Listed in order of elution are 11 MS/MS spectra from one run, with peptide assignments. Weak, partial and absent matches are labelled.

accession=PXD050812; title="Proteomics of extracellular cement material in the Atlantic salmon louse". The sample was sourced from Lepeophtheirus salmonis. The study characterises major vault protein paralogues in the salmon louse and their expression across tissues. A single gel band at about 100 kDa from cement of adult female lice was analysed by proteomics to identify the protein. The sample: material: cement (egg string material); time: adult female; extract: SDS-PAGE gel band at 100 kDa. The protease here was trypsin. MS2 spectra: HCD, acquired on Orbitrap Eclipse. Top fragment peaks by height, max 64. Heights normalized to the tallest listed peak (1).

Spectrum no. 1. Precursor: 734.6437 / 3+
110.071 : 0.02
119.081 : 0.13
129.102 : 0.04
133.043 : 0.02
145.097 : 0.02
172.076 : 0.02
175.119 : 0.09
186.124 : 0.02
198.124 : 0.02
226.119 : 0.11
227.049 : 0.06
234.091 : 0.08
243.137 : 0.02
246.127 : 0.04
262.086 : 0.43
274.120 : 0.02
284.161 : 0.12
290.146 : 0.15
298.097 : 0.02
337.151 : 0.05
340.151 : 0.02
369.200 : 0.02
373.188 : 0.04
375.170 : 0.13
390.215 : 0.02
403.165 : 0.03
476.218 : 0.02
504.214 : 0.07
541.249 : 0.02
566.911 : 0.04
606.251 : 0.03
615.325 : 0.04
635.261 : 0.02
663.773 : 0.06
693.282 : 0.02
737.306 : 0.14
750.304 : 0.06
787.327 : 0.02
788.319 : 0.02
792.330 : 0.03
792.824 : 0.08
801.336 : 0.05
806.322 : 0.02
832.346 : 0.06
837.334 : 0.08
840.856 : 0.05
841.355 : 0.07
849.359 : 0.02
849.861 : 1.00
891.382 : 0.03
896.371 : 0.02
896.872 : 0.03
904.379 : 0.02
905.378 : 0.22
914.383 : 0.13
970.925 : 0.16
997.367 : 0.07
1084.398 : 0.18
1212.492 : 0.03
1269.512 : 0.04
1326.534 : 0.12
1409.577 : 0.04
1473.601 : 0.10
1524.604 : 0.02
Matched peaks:
- C(cam) immonium, 133.043
- y1, 175.119
- int. GK, 186.124
- int. PQ-CO, 198.124
- int. PQ, 226.119
- a2, 234.091
- int. IE, 243.137
- b2, 262.086
- y2, 290.146
- int. PQF, 373.188
- b3, 375.170
- int. FGGK, 390.215
- int. C(+57.02)IE, 403.165
- a4, 476.218
- b4, 504.214
- y5, 606.251
- int. PQFGGK, 615.325
- y12^2+, 635.261
- y13^2+, 663.773
- y6, 693.282
- y14^2+, 737.306
- y7, 750.304
- y15-H2O^2+, 792.330
- y15-NH3^2+, 792.824
- y15^2+, 801.336
- y8, 837.334
- y16-H2O^2+, 840.856
- y16-NH3^2+, 841.355
- y16^2+, 849.861
- y17-H2O^2+, 905.378
- y17^2+, 914.383
- y18^2+, 970.925
- y9, 997.367
- y10, 1084.398
- y11, 1212.492
- y12, 1269.512
- y13, 1326.534
- y14, 1473.601
ID: TC(+57.02)IEPQFGGKSC(+57.02)SGSSNDDR
Match probability: 99%
Molecular formula: C86H136N28O36S2 | Theoretical neutral mass: 2200.9113 Da | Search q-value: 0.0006 | Order taken from the database: T1-C2, S16-D18

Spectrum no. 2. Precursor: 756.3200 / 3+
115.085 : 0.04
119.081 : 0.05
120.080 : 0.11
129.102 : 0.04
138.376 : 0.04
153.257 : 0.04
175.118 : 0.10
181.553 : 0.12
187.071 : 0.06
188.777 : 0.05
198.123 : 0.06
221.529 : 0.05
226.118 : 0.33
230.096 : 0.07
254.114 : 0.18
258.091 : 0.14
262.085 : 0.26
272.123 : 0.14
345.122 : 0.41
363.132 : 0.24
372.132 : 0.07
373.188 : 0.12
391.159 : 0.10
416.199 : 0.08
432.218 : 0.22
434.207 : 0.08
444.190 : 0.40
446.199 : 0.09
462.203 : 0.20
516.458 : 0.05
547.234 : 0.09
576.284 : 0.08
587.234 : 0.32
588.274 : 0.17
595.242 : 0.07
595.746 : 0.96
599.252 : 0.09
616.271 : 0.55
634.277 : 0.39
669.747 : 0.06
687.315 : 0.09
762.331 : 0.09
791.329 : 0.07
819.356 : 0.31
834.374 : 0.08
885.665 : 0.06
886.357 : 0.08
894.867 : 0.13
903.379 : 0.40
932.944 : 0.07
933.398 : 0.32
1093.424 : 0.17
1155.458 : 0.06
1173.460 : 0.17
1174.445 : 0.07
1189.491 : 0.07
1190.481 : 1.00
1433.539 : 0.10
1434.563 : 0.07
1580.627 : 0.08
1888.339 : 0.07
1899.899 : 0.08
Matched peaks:
- F immonium, 120.080
- y1, 175.118
- int. GE, 187.071
- int. PQ-CO, 198.123
- int. PQ, 226.118
- int. PC(+57.02)-CO, 230.096
- int. PC(+57.02), 258.091
- b2, 262.085
- b3-H2O, 345.122
- b3, 363.132
- int. PC(+57.02)N, 372.132
- int. PQF, 373.188
- int. FGGE, 391.159
- y3, 432.218
- a4, 434.207
- b4-H2O, 444.190
- b4, 462.203
- y10-NH3^2+, 587.234
- y10^2+, 595.746
- y5-H2O, 616.271
- y5, 634.277
- b6, 687.315
- y6, 762.331
- y7, 819.356
- b7, 834.374
- y16-NH3^2+, 894.867
- y16^2+, 903.379
- y8, 933.398
- y9, 1093.424
- y10-NH3, 1173.460
- y10, 1190.481
- y14, 1580.627
ID: TC(+57.02)TVPQFGGEPC(+57.02)NGQSDQER
Match probability: 99%
Molecular formula: C90H139N29O36S2 | Theoretical neutral mass: 2265.9379 Da | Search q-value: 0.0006 | Order taken from the database: T1-C2, P5-Q6, G8-E10, S16-D17, Q18-E19

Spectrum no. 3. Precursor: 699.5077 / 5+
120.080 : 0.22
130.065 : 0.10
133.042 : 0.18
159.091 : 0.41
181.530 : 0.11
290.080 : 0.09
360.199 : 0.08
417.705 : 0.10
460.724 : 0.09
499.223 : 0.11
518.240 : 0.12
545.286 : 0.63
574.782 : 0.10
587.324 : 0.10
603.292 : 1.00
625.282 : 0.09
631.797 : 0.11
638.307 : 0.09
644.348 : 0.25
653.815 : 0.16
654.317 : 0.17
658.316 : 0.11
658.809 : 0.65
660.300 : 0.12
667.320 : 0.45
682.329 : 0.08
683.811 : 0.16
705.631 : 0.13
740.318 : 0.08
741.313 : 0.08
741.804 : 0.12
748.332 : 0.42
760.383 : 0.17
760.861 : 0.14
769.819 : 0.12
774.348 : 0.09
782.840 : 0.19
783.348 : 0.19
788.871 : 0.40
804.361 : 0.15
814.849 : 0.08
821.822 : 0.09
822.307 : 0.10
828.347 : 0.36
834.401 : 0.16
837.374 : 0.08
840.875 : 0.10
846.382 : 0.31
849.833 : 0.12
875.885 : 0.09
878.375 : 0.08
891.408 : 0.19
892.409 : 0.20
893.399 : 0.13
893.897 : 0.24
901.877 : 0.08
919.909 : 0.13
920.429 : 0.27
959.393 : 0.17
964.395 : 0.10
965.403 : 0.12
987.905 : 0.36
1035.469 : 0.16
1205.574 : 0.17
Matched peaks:
- F immonium, 120.080
- C(cam) immonium, 133.042
- W immonium, 159.091
- int. C(+57.02)E, 290.080
- b7^2+, 417.705
- y7^2+, 460.724
- b12^3+, 499.223
- y8^2+, 518.240
- y4, 545.286
- y9^2+, 574.782
- y10^2+, 603.292
- y11-H2O^2+, 658.316
- y11-NH3^2+, 658.809
- y11^2+, 667.320
- b11^2+, 683.811
- b12^2+, 748.332
- y13^2+, 788.871
- b13^2+, 828.347
- b7, 834.401
- y14-H2O^2+, 837.374
- y14^2+, 846.382
- b14^2+, 901.877
- y15^2+, 919.909
- b15^2+, 959.393
- b16^2+, 987.905
- y8, 1035.469
- y10, 1205.574
ID: HGKC(+57.02)LTHPFQC(+57.02)EC(+57.02)FDGWQGLDC(+57.02)SKPIC(+57.02)R
Match probability: 90%
Molecular formula: C148H221N45O44S5 | Theoretical neutral mass: 3492.5043 Da | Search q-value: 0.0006 | Order taken from the database: H1-H7, P8-C11, C22-K24, P25-R28

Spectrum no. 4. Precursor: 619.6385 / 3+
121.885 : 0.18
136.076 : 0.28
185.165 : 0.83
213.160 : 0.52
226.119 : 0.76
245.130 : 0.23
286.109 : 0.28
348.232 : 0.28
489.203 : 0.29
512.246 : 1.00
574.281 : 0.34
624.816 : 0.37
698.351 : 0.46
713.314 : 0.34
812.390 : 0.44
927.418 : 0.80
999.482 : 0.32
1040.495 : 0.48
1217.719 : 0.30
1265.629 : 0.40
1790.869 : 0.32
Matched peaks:
- Y immonium, 136.076
- a2, 185.165
- b2, 213.160
- int. PQ, 226.119
- a3, 348.232
- y4, 512.246
- b5-H2O, 574.281
- y6, 698.351
- y7, 812.390
- y8, 927.418
- y9, 1040.495
ID: VIYSEPQIDNSVYSSR
Match probability: 90%
Molecular formula: C81H125N21O29 | Theoretical neutral mass: 1855.8952 Da | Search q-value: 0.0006 | Order taken from the database: V1-I2, Y3-Q7, S11-V12, Y13-R16

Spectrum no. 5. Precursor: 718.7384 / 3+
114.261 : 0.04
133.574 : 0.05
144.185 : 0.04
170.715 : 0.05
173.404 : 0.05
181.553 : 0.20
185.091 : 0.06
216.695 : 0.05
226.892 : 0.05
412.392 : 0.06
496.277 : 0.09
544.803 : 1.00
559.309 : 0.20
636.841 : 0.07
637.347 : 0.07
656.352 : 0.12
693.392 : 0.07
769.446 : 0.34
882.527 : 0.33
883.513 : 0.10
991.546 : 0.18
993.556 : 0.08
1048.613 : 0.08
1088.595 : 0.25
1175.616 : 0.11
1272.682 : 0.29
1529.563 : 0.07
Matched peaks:
- b2-H2O, 185.091
- y9^2+, 496.277
- y10^2+, 544.803
- b5, 559.309
- y12^2+, 636.841
- y12^2+ isotope, 637.347
- b6, 656.352
- y13^2+, 693.392
- b7, 769.446
- b8, 882.527
- y9, 991.546
- b10-H2O, 1048.613
- y10, 1088.595
- y11, 1175.616
- y12, 1272.682
ID: TTKLDPILPSPPFESASLLK
Match probability: 90%
Molecular formula: C100H164N22O30 | Theoretical neutral mass: 2153.1984 Da | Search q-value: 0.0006 | Order taken from the database: T1-D5, P12-K20

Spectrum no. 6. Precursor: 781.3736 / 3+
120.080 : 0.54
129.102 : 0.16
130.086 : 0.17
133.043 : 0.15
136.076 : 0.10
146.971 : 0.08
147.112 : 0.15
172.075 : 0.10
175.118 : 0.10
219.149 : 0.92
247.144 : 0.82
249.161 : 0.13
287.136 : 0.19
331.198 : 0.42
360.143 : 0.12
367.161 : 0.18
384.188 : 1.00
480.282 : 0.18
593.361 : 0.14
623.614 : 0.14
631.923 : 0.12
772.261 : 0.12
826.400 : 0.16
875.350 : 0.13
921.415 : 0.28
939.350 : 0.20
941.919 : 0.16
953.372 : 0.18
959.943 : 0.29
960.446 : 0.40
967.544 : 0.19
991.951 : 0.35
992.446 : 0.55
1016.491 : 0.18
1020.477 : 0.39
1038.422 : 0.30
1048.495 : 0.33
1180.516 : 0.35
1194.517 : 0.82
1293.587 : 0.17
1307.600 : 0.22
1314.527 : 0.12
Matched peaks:
- F immonium, 120.080
- y1-H2O, 129.102
- y1-NH3, 130.086
- Y immonium, 136.076
- y1, 147.112
- a2, 219.149
- b2, 247.144
- y4, 480.282
- y5, 593.361
- y13^2+, 826.400
- y16-CH4SO^2+, 959.943
- y16-CH4SO^2+ isotope, 960.446
- y8, 967.544
- y16^2+, 991.951
- y16^2+ isotope, 992.446
- y17-CH4SO^2+, 1016.491
- y17^2+, 1048.495
ID: VFITDDFKDM(+15.99)M(+15.99)PNYLSFVK
Match probability: 90%
Molecular formula: C108H160N22O32S2 | Theoretical neutral mass: 2341.1010 Da | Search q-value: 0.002 | Order taken from the database: V1-F2, T4-D6, F7-M11, P12-Y14, S16-V18

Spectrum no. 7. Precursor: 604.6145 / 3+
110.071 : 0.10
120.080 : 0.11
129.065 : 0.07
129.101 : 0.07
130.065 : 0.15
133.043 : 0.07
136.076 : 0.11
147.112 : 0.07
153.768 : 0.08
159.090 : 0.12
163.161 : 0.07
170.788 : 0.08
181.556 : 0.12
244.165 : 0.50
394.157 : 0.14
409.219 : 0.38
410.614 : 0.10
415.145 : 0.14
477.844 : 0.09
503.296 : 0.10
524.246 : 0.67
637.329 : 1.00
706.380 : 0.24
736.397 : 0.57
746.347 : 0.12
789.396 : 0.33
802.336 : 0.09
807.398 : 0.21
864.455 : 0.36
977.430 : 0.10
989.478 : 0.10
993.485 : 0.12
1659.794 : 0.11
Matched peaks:
- F immonium, 120.080
- y3, 409.219
- b4-H2O, 415.145
- y4, 524.246
- y5, 637.329
- y6, 736.397
- y7, 864.455
ID: ESTDVDTAEQVIDSFR
Match probability: 90%
Molecular formula: C75H118N20O32 | Theoretical neutral mass: 1810.8221 Da | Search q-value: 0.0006 | Order taken from the database: E1-E9, S14-R16

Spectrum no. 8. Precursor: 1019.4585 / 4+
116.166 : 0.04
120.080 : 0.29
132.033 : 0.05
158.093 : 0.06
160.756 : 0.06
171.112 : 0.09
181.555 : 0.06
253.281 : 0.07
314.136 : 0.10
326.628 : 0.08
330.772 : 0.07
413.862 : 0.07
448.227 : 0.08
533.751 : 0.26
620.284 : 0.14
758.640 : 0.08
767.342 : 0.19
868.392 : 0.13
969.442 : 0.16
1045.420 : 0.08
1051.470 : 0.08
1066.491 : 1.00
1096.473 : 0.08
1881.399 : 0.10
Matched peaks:
- F immonium, 120.080
- y1-NH3, 158.093
- b2, 171.112
- y3, 448.227
- y9^2+, 533.751
- y5, 620.284
- y6, 767.342
- y7, 868.392
- y8, 969.442
- y9, 1066.491
ID: GLVQGLC(+57.02)GNANEDEEDDFRGPSGITETFPTTFGDSWR
Match probability: 60%

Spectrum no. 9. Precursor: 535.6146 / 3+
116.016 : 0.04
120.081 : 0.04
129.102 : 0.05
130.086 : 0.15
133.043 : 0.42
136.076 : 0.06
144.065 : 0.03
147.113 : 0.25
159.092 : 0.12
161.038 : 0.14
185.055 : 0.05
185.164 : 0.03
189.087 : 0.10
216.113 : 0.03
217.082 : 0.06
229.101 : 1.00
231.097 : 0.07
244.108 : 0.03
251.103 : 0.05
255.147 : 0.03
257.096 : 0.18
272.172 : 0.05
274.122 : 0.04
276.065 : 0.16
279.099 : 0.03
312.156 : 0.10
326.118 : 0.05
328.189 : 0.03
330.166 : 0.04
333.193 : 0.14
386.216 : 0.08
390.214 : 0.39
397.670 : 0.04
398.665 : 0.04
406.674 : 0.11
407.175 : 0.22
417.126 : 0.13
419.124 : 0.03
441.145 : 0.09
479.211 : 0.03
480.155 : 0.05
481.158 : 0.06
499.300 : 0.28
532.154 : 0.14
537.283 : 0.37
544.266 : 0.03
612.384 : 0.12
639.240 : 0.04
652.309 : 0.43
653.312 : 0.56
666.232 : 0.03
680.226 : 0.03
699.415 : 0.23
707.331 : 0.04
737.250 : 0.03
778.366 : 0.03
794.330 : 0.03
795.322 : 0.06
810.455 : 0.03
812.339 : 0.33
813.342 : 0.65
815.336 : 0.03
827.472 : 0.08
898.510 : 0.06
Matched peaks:
- Y immonium, 136.076
- a2, 189.087
- b2, 217.082
- y2-NH3, 255.147
- y2, 272.172
- b3-H2O, 312.156
- b3, 330.166
- y3, 386.216
- y4, 499.300
- b5, 544.266
- y5, 612.384
- y6, 699.415
- b6, 707.331
- b7, 778.366
- y7-NH3, 810.455
- y7, 827.472
- y8, 898.510
ID: DTLVDYAQSIINPR
Match probability: 99%
Molecular formula: C70H113N19O24 | Theoretical neutral mass: 1603.8206 Da | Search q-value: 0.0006 | Order taken from the database: D1-T2, V4-D5, P13-R14

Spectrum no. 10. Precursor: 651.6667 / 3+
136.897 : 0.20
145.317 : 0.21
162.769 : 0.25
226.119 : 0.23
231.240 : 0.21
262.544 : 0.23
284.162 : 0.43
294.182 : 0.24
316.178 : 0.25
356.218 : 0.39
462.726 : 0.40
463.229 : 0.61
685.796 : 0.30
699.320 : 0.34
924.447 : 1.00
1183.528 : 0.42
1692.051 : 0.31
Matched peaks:
- int. PQ, 226.119
- b3-H2O, 284.162
- y2, 294.182
- int. ILE, 356.218
- y7^2+, 462.726
- y7, 924.447
- y10, 1183.528
ID: STILELLGSDPQFEEFK
Match probability: 60%

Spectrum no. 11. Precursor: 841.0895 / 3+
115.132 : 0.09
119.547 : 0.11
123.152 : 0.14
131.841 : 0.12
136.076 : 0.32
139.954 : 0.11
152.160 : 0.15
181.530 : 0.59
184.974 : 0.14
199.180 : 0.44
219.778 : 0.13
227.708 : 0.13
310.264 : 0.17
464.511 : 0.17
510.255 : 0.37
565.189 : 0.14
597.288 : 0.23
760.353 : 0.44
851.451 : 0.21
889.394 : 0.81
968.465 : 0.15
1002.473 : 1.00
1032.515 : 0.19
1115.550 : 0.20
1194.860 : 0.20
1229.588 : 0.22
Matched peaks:
- Y immonium, 136.076
- a2, 199.180
- y4, 510.255
- y5, 597.288
- y6, 760.353
- y7, 889.394
- y16^2+, 968.465
- y8, 1002.473
- b9-H2O, 1032.515
- y9, 1115.550
- y10, 1229.588
ID: IIEETVTTYLENLLEYSSFEK
Match probability: 90%
Molecular formula: C115H177N23O40 | Theoretical neutral mass: 2520.2523 Da | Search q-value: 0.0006 | Order taken from the database: I1-T5, V6-E11, S18-K21